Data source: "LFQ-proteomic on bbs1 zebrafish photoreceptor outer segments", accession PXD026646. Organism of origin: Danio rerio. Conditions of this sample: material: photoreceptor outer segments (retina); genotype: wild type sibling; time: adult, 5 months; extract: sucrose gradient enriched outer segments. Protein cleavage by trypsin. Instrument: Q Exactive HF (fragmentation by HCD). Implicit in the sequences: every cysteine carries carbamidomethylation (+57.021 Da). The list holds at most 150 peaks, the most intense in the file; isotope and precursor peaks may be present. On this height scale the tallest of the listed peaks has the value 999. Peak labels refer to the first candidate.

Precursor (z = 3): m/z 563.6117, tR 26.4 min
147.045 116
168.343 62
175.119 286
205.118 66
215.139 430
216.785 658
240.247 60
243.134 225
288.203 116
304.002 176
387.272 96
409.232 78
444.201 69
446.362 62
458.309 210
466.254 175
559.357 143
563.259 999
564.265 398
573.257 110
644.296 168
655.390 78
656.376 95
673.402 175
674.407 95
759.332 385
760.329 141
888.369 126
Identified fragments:
175.12	y1 +R
288.20	y2 +L
387.27	y3 +V
458.31	y4 +A
559.36	y5 +T
673.40	y6 +N
573.26	b5
644.30	b6 +A
759.33	b7 +D
888.37	b8 +E
655.39	y6-H2O
656.38	y6-NH3
674.41	y6+i
760.33	b7+i
Peptide candidates: {"ERESAADEQNTAVLR": 0.99}
Mods: none | Calculated mass: 1687.8125 Da | Precursor error: +0.4 ppm | Share of listed intensity explained: 38% | Backbone bonds with an ion: 10 of 14 | From protein: Coiled-coil-helix-coiled-coil-helix domain containing 6b isoform X1 (chchd6b, A0A8M2BFY9) | Position in protein: 95-109 | Precursor neutral mass: 1687.813 Da | Order not shown by the fragments: E1-A5